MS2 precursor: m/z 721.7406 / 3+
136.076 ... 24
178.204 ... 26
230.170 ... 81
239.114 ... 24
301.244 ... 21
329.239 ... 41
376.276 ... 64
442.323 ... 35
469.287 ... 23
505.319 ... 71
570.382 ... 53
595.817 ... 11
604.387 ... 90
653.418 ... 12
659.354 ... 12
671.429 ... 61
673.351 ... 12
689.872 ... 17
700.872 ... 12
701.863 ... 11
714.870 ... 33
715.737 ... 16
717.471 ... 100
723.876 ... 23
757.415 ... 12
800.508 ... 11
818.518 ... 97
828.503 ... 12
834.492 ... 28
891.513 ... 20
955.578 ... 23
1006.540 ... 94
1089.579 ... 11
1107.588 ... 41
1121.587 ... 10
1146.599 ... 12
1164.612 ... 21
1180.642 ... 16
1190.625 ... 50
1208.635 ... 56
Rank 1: (+229.16)-VLQTYGDTTHTLVEK(+229.16)
Confidence: near certain
Also possible: none
Modified residues: a TMT 6/10/11-plex tag on the N-terminus and a TMT 6/10/11-plex tag on K15
Chemical formula: C91[13C]8H161N21[15N]2O30
Calculated monoisotopic mass: 2162.1989 Da
Matched intensity: 89%
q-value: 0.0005
Protein: 4-hydroxyphenylpyruvate dioxygenase (Hpd, P49429)
Position in protein: 135-149
Protein's organism: Mus musculus
Measured neutral mass: 2162.200 Da
Stretches of unproven order: none
Fragment annotation: 136.076 = imm(Y), 230.170 = intact tag, 239.114 = int. TH, 301.244 = a1, 329.239 = b1, 376.276 = y1, 442.323 = b2, 469.287 = y6-H2O++, 505.319 = y2, 570.382 = b3, 604.387 = y3, 653.418 = b4-H2O, 671.429 = b4, 673.351 = b10++, 714.870 = b11-H2O++, 715.737 = precursor-H2O+++, 717.471 = y4, 723.876 = b11++, 800.508 = y5-H2O, 818.518 = y5, 834.492 = b5, 891.513 = b6, 955.578 = y6, 1006.540 = b7, 1089.579 = b8-H2O, 1107.588 = b8, 1180.642 = a9, 1190.625 = b9-H2O, 1208.635 = b9

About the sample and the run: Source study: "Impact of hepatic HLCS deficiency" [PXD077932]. The biological material was derived from Mus musculus. Protease used: trypsin. MS/MS on Orbitrap Fusion Lumos, fragmentation by HCD.